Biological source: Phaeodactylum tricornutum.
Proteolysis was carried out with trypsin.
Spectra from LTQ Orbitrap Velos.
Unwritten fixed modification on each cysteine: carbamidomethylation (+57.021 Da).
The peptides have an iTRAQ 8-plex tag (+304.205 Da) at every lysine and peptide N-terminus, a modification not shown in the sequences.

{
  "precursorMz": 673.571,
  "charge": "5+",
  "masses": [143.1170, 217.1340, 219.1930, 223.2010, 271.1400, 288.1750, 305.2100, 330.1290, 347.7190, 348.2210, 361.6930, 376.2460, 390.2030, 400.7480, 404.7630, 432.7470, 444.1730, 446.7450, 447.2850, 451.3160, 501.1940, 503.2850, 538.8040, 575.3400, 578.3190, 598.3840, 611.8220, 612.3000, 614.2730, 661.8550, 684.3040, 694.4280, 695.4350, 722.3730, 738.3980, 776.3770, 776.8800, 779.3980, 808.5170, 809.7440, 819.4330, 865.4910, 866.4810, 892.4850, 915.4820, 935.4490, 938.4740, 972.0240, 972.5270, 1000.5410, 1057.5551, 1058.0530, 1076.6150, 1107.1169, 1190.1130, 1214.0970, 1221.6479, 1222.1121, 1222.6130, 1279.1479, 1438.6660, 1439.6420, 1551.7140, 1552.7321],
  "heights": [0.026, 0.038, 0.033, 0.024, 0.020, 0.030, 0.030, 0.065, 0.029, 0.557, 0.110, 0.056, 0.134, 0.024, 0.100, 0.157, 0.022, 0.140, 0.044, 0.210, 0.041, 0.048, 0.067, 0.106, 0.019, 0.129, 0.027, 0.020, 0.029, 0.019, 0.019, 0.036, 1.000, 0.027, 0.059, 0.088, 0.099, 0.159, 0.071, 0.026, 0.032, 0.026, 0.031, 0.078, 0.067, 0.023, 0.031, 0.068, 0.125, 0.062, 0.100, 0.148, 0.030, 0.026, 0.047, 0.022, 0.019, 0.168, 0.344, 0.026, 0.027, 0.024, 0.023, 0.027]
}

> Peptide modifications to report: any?
Yes, the following: oxidation on M4 and oxidation on M10.

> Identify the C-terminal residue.
It is lysine (K).

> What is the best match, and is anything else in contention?
AAQM(ox)GILALM(ox)VHEQLGNVDDILPFK
How sure: secure

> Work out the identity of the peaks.
271.1400 [internal GNV] | 305.2100 [intact tag] | 330.1290 [internal VDD] | 348.2210 [y3²⁺] | 376.2460 [b1] | 404.7630 [y4²⁺] | 444.1730 [internal NVDD] | 447.2850 [b2] | 451.3160 [y1] | 575.3400 [b3] | 598.3840 [y2] | 695.4350 [y3] | 722.3730 [b4] | 779.3980 [b5] | 808.5170 [y4] | 892.4850 [b6] | 915.4820 [b14²⁺] | 972.0240 [b15²⁺] | 972.5270 [b15²⁺ M+1] | 1000.5410 [b16²⁺] | 1057.5551 [b17²⁺] | 1058.0530 [b17²⁺ M+1] | 1076.6150 [b8] | 1222.1121 [b20²⁺] | 1222.6130 [b20²⁺ M+1]

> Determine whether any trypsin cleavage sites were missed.
Zero missed sites.